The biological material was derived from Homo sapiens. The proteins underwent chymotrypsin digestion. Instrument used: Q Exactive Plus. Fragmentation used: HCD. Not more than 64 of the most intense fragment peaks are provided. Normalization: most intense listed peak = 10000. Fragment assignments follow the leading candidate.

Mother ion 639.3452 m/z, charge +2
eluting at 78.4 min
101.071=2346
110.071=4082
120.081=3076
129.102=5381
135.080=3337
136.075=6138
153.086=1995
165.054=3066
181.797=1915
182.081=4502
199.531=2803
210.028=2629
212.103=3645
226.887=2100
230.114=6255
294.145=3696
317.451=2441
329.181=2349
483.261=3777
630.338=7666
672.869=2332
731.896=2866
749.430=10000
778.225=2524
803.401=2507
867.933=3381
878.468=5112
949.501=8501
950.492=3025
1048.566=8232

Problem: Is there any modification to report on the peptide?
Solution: No modifications to list.

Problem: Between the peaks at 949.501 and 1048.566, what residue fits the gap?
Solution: That is a gap of 99.065, so it matches valine (V) (residue mass 99.068).

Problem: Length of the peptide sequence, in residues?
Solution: 11 amino acid residues.

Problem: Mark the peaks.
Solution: 749.430 (y6) | 949.501 (y8) | 1048.566 (y9) | 630.338 (prec-H2O²⁺) | 230.114 (b2) | 136.075 (immonium Y) | 878.468 (y7) | 182.081 (y1) | 483.261 (b9-H2O²⁺) | 212.103 (b2-H2O) | 329.181 (b3) | 101.071 (a1)

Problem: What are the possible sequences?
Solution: QTVAEGLRQLY - high

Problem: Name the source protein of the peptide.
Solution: EH domain-containing protein 1 (EHD1, Q9H4M9), residues 19 to 29.

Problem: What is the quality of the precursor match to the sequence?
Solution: A theoretical m/z of 639.3461 puts the error at -1.3 ppm.